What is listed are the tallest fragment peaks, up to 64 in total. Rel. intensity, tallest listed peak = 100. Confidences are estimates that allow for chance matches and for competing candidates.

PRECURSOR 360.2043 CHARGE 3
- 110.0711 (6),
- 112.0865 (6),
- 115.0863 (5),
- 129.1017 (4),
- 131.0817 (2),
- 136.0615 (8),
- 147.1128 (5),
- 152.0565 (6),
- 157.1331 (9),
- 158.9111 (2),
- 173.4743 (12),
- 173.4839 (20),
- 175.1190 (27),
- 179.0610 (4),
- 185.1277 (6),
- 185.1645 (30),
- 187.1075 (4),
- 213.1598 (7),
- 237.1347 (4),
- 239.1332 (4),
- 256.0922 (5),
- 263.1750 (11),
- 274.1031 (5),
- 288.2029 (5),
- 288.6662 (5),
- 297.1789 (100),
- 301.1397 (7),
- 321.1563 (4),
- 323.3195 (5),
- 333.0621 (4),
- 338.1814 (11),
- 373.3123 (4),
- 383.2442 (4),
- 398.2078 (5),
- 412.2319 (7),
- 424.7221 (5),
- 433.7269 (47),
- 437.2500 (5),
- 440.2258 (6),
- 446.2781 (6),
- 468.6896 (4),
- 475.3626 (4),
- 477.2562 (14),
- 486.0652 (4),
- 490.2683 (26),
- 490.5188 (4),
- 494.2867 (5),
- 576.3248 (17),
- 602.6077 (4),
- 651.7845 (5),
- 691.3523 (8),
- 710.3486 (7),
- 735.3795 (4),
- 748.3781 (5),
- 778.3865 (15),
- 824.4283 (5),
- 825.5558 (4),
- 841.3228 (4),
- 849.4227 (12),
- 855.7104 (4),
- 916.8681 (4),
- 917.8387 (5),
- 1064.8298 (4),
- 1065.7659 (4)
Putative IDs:
#1 VLASDVRYR	near certain, 99%
Molecular formula: C47H79N15O14
Monoisotopic mass: 1077.5931 Da
Bonds covered: 7 of 8
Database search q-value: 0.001
From protein: NAD(P)-dependent alcohol dehydrogenase (K1I37_12890, T0BYD9)
Protein's organism: Alicyclobacillus acidoterrestris
Observed mass: 1077.591 Da
Order taken from the database: S4-D5
Peaks accounted for: 112.0865 Imm-R-NH3, 157.1331 LA-CO internal, 175.1190 y1, 185.1277 LA internal, 185.1645 a2, 213.1598 b2, 239.1332 y3-NH3++, 256.0922 ASD-H2O internal, 274.1031 ASD internal, 288.6662 y4-NH3++, 297.1789 y4++, 321.1563 y2-NH3, 338.1814 y2, 398.2078 y6++, 424.7221 y7-H2O++, 433.7269 y7++, 477.2562 y3-NH3, 490.2683 y8++, 494.2867 y3, 576.3248 y4-NH3, 691.3523 y5-NH3, 778.3865 y6-NH3, 849.4227 y7-NH3

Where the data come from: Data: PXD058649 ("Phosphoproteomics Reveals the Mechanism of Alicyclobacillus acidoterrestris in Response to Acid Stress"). Material from Alicyclobacillus acidoterrestris was analysed. Cells ground in liquid nitrogen, lysed in urea buffer, TCA precipitated, trypsin digested, reduced and alkylated; phosphopeptides enriched; LC-MS/MS on Q Exactive HF. Conditions of this sample: material: cells; medium: AAM medium. Peptides were generated by digestion with trypsin. Acquisition: HCD on Q Exactive HF.